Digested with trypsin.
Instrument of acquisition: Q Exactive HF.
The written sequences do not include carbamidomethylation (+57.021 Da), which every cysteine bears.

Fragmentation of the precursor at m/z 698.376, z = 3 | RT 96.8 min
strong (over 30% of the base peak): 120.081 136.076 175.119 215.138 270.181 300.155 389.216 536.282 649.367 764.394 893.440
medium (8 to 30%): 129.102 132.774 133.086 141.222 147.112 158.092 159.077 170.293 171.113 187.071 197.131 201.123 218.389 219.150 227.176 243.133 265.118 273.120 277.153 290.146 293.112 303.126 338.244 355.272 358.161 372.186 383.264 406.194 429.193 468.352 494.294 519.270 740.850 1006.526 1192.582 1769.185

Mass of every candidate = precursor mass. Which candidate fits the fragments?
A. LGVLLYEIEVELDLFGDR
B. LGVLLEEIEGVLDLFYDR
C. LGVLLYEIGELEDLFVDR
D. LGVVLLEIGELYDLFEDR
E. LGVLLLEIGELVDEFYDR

C, that is, LGVLLYEIGELEDLFVDR.

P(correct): 0.99
Fragment assignments:
175.119 → y1
290.146 → y2
389.216 → y3
536.282 → y4
649.367 → y5
764.394 → y6
893.440 → y7
1006.526 → y8
1192.582 → y10
171.113 → b2
270.181 → b3
383.264 → b4
158.092 → y1-NH3
273.120 → y2-NH3
372.186 → y3-NH3
355.272 → a4
159.077 → GE-CO internal
187.071 → GE internal
215.138 → EI-CO internal
227.176 → LL internal
243.133 → EI internal
265.118 → YE-CO internal
277.153 → LY internal
293.112 → YE internal
300.155 → EIG internal
358.161 → LED internal
406.194 → LYE internal
120.081 → immonium F
136.076 → immonium Y